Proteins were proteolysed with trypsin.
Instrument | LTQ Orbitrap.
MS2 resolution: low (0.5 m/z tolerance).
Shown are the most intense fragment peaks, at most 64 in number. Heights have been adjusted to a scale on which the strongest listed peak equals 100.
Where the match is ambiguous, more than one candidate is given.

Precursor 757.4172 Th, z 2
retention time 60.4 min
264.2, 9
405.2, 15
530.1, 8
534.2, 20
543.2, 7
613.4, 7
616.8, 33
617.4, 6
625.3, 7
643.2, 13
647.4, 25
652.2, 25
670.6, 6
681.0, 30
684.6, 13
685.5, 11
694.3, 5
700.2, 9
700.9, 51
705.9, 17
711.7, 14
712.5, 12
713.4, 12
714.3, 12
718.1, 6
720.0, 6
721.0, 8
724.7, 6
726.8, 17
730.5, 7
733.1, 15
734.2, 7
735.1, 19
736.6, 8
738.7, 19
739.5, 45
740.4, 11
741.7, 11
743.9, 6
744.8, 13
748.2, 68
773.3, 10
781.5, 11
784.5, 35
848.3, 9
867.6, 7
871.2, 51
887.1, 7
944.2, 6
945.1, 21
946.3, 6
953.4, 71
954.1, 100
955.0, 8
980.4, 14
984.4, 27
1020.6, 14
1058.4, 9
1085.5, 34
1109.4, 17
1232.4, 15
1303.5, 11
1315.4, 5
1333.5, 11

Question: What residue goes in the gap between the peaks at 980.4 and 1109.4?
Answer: With a residue mass of 129.0, glutamate (E) matches the gap of 129.0.

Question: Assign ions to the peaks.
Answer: 405.2 [y(3) +SHR[Label:13C(6)]] | 534.2 [y(4) +E] | 647.4 [y(5) +L] | 784.5 [y(6) +H] | 871.2 [y(7) +S] | 984.4 [y(8) +L] | 1085.5 [y(9) +T] | 543.2 [y(9)++] | 1232.4 [y(10) +F] | 616.8 [y(10)++] | 1303.5 [y(11) +A] | 652.2 [y(11)++] | 700.9 [y(12)++ +P] | 530.1 [b(5)] | 643.2 [b(6) +L] | 730.5 [b(7) +S] | 867.6 [b(8) +H] | 980.4 [b(9) +L] | 1109.4 [b(10) +E] | 1333.5 [b(12) +SH] | 264.2 [b(3)-H2O] | 625.3 [b(6)-H2O] | 712.5 [b(7)-H2O] | 1315.4 [b(12)-H2O] | 748.2 [p-H2O++]

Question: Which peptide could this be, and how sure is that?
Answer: LPAFTLSHLESHR[Label:13C(6)]
Confidence: secure, 99%

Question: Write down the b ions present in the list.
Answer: b5, b6, b7, b8, b9, b10 and b12.

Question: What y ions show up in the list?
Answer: y3, y4, y5, y6, y7, y8, y9, y10, y11 and y12.

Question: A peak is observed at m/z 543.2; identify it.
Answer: m/z 543.2 is identified as y(9)++, representing the last 9 residues (TLSHLESHR), charge 2+.

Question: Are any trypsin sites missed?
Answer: No, none.